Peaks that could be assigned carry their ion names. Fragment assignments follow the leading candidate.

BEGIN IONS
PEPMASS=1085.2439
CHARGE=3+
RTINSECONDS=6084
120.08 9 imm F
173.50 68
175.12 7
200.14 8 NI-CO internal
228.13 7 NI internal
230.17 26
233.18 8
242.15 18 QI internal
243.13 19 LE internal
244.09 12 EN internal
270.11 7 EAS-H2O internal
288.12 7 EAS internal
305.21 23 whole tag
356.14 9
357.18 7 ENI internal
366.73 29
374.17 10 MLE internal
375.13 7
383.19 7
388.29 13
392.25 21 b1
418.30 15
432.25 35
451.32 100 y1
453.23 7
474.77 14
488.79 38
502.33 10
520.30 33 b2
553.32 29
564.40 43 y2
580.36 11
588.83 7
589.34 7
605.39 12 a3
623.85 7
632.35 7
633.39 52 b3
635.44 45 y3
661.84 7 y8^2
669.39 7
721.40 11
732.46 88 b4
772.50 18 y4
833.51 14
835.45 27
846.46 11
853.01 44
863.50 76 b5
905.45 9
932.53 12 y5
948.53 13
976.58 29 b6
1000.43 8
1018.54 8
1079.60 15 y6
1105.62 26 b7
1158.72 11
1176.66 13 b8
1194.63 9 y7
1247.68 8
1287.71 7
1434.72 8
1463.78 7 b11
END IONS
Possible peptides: {"[+304.2071]-SQIVMLEASAENILQQDFC[+57.0215]HAIK[+304.2071]": "99%"}
PTMs: a TMTpro tag on the N-terminus, carbamidomethylation on C19 and a TMTpro tag on K23
Molecular formula: C130[13C]14H235N33[15N]4O43S2
Precursor mass error: -1.0 ppm
Bond coverage: 17 of 22
Protein: Polyribonucleotide nucleotidyltransferase 1, mitochondrial (Pnpt1, G3V6G7)
Neutral mass: 3252.710 Da
Residues the ladder does not order: S9-E11, N12-Q15

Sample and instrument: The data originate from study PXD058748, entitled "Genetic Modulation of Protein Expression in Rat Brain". Organism: Rattus norvegicus. Conditions of this sample: material: whole brain. The peptides result from digestion with trypsin. Which instrument and fragmentation? Orbitrap Fusion and HCD.